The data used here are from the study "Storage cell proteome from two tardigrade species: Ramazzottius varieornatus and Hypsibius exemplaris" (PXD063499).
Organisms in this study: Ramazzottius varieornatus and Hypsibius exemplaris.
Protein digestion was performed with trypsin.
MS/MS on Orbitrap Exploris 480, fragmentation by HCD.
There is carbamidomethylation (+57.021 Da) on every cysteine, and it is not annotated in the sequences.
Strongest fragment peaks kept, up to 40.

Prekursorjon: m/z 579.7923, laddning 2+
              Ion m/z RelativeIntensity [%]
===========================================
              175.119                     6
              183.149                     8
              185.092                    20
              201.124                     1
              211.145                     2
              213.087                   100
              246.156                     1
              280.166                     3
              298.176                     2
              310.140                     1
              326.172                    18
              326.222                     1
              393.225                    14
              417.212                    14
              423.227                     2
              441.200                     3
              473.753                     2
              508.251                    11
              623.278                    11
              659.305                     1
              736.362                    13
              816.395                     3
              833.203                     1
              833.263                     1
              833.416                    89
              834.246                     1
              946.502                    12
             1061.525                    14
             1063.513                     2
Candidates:
1) PDLPIDDFAR (prob. 99%)
Molecular formula: C52H79N13O17
Calculated mass: 1157.5717 Da
Precursor error: -1.4 ppm
Explained intensity: 97%
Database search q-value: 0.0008
Protein match: Malate dehydrogenase (RvY_00691, A0A1D1UDN2)
Organism: Ramazzottius varieornatus
Measured neutral mass: 1157.570 Da
Peak assignments: {"175.119": "y(1)", "183.149": "int. LP-CO", "185.092": "a(2)", "211.145": "int. LP", "213.087": "b(2)", "246.156": "y(2)", "298.176": "a(3)", "326.172": "b(3)", "393.225": "y(3)", "417.212": "y(7)++", "423.227": "b(4)", "441.200": "int. PIDD", "473.753": "y(8)++", "508.251": "y(4)", "623.278": "y(5)", "659.305": "int. PIDDFA", "736.362": "y(6)", "816.395": "y(7)-NH3", "833.416": "y(7)", "946.502": "y(8)", "1061.525": "y(9)"}